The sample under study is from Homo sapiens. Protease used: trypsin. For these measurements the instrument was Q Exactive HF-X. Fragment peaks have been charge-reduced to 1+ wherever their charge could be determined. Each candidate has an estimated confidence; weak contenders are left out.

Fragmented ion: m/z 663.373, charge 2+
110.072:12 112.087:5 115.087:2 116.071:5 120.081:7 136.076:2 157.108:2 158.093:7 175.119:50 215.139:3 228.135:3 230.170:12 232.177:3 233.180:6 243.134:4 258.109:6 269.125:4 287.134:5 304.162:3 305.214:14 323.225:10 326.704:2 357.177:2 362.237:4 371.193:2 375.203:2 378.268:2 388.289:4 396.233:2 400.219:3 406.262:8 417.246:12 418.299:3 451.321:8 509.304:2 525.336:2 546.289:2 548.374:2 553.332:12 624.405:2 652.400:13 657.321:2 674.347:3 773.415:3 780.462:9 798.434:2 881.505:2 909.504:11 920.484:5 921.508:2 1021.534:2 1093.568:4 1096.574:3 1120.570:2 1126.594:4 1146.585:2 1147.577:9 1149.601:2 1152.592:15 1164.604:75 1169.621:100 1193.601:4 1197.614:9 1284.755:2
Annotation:
| m/z | ion |
|---|---|
| 175.119 | y1 |
| 305.214 | whole tag |
| 652.400 | b3 |
| 553.332 | b2 |
| 417.246 | y3 |
| 909.504 | b5 |
| 780.462 | b4 |
| 406.262 | b1 |
| 158.093 | y1-NH3 |
| 120.081 | Imm-F |
| 287.134 | y2-NH3 |
| 920.484 | y7 |
| 112.087 | Imm-R-NH3 |
| 773.415 | y6 |
| 400.219 | y3-NH3 |
| 304.162 | y2 |
| 674.347 | y5 |
| 375.203 | internal-FVQ |
| 371.193 | internal-QEL |
| 546.289 | y4 |
| 881.505 | a5 |
| 157.108 | y1-H2O |
| 525.336 | a2 |
| 357.177 | internal-VQE |
| 624.405 | a3 |
| 378.268 | a1 |
| 657.321 | y5-NH3 |
Candidates, best first:
- [+304.2071]-TFVQELER [99%]
Modified residues: a TMTpro tag on the N-terminus
Explained intensity: 36%
From protein: Unconventional myosin-XVIIIa (MYO18A, Q92614)
Protein positions: 827-834
Protein's organism: Homo sapiens
Precursor neutral mass: 1324.731 Da